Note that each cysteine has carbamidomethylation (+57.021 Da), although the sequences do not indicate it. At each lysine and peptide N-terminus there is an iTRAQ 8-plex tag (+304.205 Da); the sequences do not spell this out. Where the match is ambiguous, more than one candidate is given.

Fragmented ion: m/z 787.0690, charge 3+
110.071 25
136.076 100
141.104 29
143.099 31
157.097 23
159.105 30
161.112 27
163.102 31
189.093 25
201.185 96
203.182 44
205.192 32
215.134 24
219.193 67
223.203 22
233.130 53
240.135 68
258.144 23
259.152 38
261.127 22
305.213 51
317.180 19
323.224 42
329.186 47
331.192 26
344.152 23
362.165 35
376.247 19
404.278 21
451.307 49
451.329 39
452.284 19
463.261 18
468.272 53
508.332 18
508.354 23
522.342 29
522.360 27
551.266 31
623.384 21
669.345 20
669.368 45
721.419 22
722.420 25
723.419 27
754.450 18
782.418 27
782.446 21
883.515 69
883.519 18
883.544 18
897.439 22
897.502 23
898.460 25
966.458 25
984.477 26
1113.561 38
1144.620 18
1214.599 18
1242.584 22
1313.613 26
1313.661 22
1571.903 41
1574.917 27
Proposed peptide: YSGGLDSEEAYPYTAK
Confidence in the match: 99%
Formula: C92[13C]14H159N23[15N]2O35 | Intensity explained: 18% | Cleavages seen: 8 of 15 | Residues whose order the peaks leave open: S2-G4, D6-S7, P12-T14, A15-K16
Fragment matches:
136.076 imm. Y
305.213 whole tag
468.272 b1
522.360 y2
669.345 b4
782.446 b5
883.519 y5
984.477 b7
1242.584 b9
1313.613 b10

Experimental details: The sample was prepared from Arachis hypogaea. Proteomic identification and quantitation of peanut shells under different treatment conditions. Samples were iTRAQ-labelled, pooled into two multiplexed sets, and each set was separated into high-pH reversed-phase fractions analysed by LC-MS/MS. Sample details: run type: fraction series; material: shell; extract: high-pH reversed-phase peptide fraction; itraq channels: mixed treatment conditions. Digestion enzyme: trypsin. Instrument for these spectra: TripleTOF 5600.